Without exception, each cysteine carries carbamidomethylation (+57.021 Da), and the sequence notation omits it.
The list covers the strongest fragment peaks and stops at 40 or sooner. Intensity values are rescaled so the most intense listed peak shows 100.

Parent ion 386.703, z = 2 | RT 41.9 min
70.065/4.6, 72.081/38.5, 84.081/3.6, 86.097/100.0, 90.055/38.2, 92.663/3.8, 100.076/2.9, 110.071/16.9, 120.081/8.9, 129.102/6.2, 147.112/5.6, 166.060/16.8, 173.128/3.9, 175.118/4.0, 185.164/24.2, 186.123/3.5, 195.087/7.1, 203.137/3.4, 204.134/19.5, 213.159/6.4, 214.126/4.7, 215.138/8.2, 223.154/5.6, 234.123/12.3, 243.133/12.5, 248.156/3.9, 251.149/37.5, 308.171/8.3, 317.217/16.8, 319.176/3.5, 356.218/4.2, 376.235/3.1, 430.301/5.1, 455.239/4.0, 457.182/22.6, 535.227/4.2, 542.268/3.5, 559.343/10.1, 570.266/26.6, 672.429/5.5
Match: IHGFDLA (high, 95%)
Modifications: none
Chemical formula: C36H53N9O10
Theoretical neutral mass: 771.3915 Da
Matched intensity: 54%
Bonds covered: 5 of 6
Observed mass: 771.391 Da
Cleavage: one end was not made by the enzyme
Fragment assignments:
y1: 90.055
y2: 203.137
b2: 251.149
b3: 308.171
b4: 455.239
b5: 570.266
a2: 223.154
a5: 542.268
internal HG: 195.087
internal HGFD: 457.182
imm. L/I: 86.097
imm. H: 110.071
imm. F: 120.081

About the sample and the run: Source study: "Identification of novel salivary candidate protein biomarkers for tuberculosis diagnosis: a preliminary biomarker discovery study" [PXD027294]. Organism: Homo sapiens. Sample conditions: material: saliva. Proteolysis: trypsin. Mass spectrometer Q Exactive, fragmentation HCD.